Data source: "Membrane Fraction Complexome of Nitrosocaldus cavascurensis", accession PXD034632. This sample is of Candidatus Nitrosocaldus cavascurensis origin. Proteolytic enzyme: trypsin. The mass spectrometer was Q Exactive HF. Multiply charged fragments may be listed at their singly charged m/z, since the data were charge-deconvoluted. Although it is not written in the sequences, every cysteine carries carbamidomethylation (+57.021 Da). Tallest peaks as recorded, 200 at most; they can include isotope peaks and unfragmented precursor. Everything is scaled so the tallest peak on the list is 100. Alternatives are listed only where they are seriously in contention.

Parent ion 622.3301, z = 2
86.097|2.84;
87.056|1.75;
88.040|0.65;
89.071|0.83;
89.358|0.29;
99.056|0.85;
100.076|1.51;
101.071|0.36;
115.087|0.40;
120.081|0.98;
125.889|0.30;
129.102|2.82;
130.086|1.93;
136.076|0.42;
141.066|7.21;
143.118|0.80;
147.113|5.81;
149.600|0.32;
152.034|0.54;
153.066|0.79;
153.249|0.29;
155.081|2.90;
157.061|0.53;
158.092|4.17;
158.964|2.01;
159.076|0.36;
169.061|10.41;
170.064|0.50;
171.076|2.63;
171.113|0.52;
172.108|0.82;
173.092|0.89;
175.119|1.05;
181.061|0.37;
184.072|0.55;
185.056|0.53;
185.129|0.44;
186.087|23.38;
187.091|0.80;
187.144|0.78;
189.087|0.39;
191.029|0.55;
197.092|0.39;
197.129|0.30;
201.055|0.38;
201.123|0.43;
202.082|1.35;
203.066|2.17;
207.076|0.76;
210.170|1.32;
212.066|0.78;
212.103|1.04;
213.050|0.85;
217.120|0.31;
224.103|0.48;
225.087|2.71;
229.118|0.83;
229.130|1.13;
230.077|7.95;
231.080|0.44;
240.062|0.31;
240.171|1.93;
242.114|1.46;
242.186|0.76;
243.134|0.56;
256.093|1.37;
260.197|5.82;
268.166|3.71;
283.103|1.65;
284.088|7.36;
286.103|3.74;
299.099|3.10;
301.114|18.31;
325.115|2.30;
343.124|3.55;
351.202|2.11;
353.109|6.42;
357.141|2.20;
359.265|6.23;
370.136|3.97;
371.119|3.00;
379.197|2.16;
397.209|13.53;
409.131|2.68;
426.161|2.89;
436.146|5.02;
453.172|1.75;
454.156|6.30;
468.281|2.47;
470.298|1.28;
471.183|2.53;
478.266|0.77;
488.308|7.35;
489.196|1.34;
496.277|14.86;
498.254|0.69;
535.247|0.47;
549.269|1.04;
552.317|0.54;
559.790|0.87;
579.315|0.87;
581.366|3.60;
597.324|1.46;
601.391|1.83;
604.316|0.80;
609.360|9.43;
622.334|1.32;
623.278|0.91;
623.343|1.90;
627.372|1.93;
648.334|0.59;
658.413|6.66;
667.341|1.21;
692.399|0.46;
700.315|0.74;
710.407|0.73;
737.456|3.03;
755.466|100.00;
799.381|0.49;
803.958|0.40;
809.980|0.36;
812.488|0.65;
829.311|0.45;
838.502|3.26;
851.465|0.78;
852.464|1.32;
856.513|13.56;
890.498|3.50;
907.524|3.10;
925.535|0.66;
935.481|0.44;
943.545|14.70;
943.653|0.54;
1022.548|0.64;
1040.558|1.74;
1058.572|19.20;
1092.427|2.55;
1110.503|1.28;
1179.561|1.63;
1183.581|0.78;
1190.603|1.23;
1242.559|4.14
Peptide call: ANDSTPGIEVLK (99%)
Mass error: +0.1 ppm
Backbone bonds with an ion: 10 of 11
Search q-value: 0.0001
Organism: Candidatus Nitrosocaldus
Measured neutral mass: 1242.646 Da
Annotation: Imm-L/I (86.097) | Imm-N (87.056) | Imm-D (88.040) | y1-H2O (129.102) | y1-NH3 (130.086) | internal GI-CO (143.118) | y1 (147.113) | internal PG (155.081) | a2 (158.092) | b2-NH3 (169.061) | b2-NH3 M+1 (170.064) | internal ST-H2O (171.076) | internal GI (171.113) | internal DS-H2O (185.056) | b2 (186.087) | b2 M+1 (187.091) | internal ST (189.087) | internal EV-CO (201.123) | internal ND-CO (202.082) | internal DS (203.066) | internal EV (229.118) | internal ND (230.077) | internal ND M+1 (231.080) | y2-H2O (242.186) | internal IE (243.134) | y2 (260.197) | internal PGI (268.166) | b3-H2O (283.103) | b3-NH3 (284.088) | b3 (301.114) | y3 (359.265) | b4-H2O (370.136) | b4-NH3 (371.119) | internal PGIE (397.209) | y4-H2O (470.298) | b5-H2O (471.183) | y4 (488.308) | b5 (489.196) | internal PGIEV (496.277) | y5 (601.391) | internal PGIEVL (609.360) | parent++ (622.334) | y6 (658.413) | y7-H2O (737.456) | y7 (755.466) | y8-H2O (838.502) | y8 (856.513) | y9-H2O (925.535) | y9 (943.545) | y10-H2O (1040.558) | y10 (1058.572)